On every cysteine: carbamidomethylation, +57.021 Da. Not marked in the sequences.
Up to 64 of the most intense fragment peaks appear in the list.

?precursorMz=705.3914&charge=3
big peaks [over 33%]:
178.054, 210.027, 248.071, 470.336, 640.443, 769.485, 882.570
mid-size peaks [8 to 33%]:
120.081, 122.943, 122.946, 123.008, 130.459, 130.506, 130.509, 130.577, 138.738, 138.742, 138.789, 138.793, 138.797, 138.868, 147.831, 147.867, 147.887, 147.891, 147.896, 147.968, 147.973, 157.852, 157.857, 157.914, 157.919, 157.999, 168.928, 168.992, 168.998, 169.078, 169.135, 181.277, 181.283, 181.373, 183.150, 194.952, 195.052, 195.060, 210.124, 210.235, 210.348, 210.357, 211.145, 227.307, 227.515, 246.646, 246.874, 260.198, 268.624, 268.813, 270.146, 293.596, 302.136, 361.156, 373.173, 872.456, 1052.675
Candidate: SCLPVFTQEGILEGIPIIK, 0.90
Modified residues: only the fixed ones | Chemical formula: C97H160N22O28S | Calculated monoisotopic mass: 2113.1493 Da | Matched intensity: 27% | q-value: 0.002 | Taxon: Kuenenia stuttgartiensis | Neutral mass: 2113.152 Da | Peptide ends: one end was not made by the enzyme | Stretches of unproven order: S1-C2, P4-E9, G10-I11, G14-I15, P16-I17, I18-K19
Assignments: 260.198 y2+; 470.336 y4+; 640.443 y6+; 769.485 y7+; 882.570 y8+; 1052.675 y10+; 248.071 b2+; 361.156 b3+; 120.081 imm F

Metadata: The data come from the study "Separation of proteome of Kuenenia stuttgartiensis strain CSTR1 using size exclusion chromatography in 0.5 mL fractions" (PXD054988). The sample under study is from Candidatus Kuenenia stuttgartensis. Recorded for this sample: run type: fraction series; strain: CSTR1; material: cell extract; extract: size exclusion fraction F4 (0.5 mL); fraction: F4. Enzyme used for proteolysis: trypsin. The measurements used Orbitrap Fusion as the mass spectrometer and HCD for fragmentation.